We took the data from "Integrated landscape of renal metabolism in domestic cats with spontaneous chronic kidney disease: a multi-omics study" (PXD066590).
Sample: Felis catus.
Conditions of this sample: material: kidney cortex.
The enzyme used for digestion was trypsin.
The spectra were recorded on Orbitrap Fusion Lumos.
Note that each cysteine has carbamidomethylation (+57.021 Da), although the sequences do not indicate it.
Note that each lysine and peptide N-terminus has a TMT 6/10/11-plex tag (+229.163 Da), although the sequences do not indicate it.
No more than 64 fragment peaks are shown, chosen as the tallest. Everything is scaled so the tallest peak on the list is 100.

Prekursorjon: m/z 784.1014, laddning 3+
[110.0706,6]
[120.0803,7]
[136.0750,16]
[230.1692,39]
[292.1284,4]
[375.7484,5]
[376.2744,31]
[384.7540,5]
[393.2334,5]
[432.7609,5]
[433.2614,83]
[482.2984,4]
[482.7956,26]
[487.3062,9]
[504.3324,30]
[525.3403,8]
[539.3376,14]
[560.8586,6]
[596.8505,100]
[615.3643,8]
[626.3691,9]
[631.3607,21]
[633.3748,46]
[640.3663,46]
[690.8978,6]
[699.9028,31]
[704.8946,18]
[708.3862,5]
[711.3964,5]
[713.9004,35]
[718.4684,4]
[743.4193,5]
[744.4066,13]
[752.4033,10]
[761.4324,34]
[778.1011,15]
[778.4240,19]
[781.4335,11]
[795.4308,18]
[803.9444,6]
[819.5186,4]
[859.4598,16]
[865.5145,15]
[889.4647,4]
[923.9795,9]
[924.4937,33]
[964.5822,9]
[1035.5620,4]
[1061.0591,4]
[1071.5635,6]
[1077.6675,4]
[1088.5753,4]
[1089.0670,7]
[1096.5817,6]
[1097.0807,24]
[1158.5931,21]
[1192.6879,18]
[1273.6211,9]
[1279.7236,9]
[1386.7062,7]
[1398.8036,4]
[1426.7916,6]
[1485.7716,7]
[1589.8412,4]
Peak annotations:
b6²⁺	596.8505
b3²⁺	433.2614
b7²⁺	640.3663
y3	633.3748
cleaved tag	230.1692
b8²⁺	713.9004
y4	761.4324
y5	924.4937
y1	376.2744
y2	504.3324
b4²⁺	482.7956
b7-H2O²⁺	631.3607
y7	1158.5931
prec-NH3³⁺	778.4240
b8-H2O²⁺	704.8946
b9²⁺	795.4308
b6	1192.6879
b10²⁺	859.4598
imm(Y)	136.0750
b3	865.5145
prec-H2O³⁺	778.1011
b5²⁺	539.3376
y4-NH3	744.4066
b11²⁺	923.9795
y8	1273.6211
y2-NH3	487.3062
b4	964.5822
b7	1279.7236
y3-H2O	615.3643
imm(F)	120.0803
y10	1485.7716
y9	1386.7062
b8	1426.7916
y6	1071.5635
b2²⁺	375.7484
y4-H2O	743.4193
b1	393.2334
b5	1077.6675
a8	1398.8036
int(YQ)	292.1284
b9	1589.8412
Best match: YKDVIDSFYQEQK
Estimated confidence: confident
Theoretical neutral mass: 2349.2825 Da
Explained intensity: 82%
Backbone bonds with an ion: 12 of 12
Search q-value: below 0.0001
Protein: Long-chain-fatty-acid--CoA ligase ACSBG1 (ACSBG1, A0ABI7Z3X1)